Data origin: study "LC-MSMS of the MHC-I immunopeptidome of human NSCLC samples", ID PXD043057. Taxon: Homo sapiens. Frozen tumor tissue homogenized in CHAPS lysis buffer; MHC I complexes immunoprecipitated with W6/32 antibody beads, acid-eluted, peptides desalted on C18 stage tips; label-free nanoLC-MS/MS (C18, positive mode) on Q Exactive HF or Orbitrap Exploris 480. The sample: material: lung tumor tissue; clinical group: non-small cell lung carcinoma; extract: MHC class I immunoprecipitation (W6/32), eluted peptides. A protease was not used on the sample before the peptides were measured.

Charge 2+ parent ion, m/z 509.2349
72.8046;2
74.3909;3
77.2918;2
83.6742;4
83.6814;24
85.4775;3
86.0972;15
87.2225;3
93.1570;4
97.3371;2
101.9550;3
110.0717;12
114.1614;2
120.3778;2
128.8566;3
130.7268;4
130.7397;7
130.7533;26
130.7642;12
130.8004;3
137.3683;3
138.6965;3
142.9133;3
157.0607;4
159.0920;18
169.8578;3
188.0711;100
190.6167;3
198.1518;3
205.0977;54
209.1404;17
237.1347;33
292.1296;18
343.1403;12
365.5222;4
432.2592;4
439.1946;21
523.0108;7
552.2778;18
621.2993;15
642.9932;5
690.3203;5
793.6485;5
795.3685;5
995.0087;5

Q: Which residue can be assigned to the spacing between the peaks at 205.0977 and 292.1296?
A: They sit 87.0319 apart, and that matches serine (S) (residue mass 87.0320).

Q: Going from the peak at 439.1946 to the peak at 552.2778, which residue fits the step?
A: The gap equals 113.0832 and corresponds to leucine or isoleucine (L/I), which has a residue mass of 113.0841.

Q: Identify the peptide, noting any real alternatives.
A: HVSDLSSSW
Probability correct: 99%

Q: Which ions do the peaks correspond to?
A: 205.0977 [y1]; 292.1296 [y2]; 237.1347 [b2]; 439.1946 [b4]; 552.2778 [b5]; 621.2993 [b6-H2O]; 795.3685 [b8-H2O]; 209.1404 [a2]; 86.0972 [L/I immonium]; 110.0717 [H immonium]; 159.0920 [W immonium]

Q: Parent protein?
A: [F-actin]-monooxygenase MICAL1 (MICAL1, Q8TDZ2), residues 529 to 537.

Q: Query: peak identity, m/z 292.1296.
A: That's y2 at m/z 292.1296, in other words the last 2 residues (SW), charge 1+.

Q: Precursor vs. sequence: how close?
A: A theoretical m/z of 509.2354 puts the error at -1.1 ppm.